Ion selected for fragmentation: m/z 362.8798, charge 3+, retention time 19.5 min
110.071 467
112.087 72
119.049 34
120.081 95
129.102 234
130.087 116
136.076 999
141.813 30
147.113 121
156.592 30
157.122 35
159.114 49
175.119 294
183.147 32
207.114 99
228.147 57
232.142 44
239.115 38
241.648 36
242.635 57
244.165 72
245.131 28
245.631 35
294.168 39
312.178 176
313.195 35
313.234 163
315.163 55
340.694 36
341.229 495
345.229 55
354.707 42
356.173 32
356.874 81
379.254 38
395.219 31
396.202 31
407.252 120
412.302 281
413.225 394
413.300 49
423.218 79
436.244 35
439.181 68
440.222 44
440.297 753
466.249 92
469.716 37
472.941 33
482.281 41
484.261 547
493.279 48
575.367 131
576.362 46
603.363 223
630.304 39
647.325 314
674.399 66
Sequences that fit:
#1 RAIVYATHR	0.99
Modifications: none
Explained intensity: 77%
Taxon: Rattus norvegicus
Precursor neutral mass: 1085.618 Da
Fragment ions: [(110.071, "imm(H)"), (112.087, "imm(R-NH3)"), (136.076, "imm(Y)"), (156.592, "y2++"), (175.119, "y1"), (207.114, "y3++"), (228.147, "b2"), (239.115, "internal-TH"), (242.635, "y4++"), (294.168, "y2-H2O"), (312.178, "y2"), (313.234, "a3"), (315.163, "y5-H2O++"), (341.229, "b3"), (356.874, "prec-H2O+++"), (395.219, "y3-H2O"), (396.202, "y3-NH3"), (412.302, "a4"), (413.225, "y3"), (440.297, "b4"), (466.249, "y4-H2O"), (484.261, "y4"), (575.367, "a5"), (603.363, "b5"), (630.304, "y5-NH3"), (647.325, "y5"), (674.399, "b6")]

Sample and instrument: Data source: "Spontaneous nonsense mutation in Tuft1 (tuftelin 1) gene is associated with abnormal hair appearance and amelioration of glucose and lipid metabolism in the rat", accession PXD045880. The sample was sourced from Rattus norvegicus. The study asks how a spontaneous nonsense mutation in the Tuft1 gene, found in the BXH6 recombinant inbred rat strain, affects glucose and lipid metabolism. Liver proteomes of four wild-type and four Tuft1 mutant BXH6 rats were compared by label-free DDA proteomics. Recorded for this sample: strain: BXH6 recombinant inbred; material: liver; genotype: wild type. Proteolysis was carried out with trypsin. Instrument and fragmentation method: Orbitrap Exploris 480, HCD.